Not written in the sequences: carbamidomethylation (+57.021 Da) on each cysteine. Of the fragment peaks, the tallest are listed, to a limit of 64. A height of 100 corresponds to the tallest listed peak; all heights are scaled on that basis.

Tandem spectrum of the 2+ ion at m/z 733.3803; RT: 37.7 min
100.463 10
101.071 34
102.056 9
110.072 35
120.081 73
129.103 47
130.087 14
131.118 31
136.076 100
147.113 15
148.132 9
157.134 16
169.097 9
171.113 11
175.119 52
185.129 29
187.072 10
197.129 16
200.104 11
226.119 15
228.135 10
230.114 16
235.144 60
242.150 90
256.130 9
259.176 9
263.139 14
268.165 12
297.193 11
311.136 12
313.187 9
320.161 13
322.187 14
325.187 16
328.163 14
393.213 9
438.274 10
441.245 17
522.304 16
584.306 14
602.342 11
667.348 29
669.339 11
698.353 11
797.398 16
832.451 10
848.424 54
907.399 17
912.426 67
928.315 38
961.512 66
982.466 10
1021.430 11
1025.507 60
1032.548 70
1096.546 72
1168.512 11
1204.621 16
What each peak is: y1 = 175.119, y2 = 322.187, y4 = 522.304, y5 = 669.339, y6 = 797.398, y7 = 912.426, y8 = 1025.507, y9 = 1096.546, b3 = 242.150, b5 = 441.245, y7-CH4SO = 848.424, y8-CH4SO = 961.512, y9-CH4SO = 1032.548, a2 = 101.071, int(ALQ) = 313.187, imm. F = 120.081
Suggested sequence: GALQAIDQM(ox)SLFR
Match confidence: near certain, 99%
Elemental formula: C63H104N18O20S | Error: +4.5 ppm | Intensity explained: 48% | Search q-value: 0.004 | Protein match: 2-hydroxyacyl-CoA lyase 2 (Ilvbl, Q8BU33) | Location: 158-170 | Taxon: Mus musculus | Neutral mass: 1464.746 Da | Order taken from the database: G1-L3, S10-L11

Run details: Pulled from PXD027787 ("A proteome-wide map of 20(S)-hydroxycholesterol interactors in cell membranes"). Sample organism: Mus musculus. Sample conditions: strain: NIH3T3; material: cell lysate; extract: biotinylated 20(S)-hydroxycholesterol probe pulldown. Enzyme used for proteolysis: trypsin. Precursor fragmentation: HCD.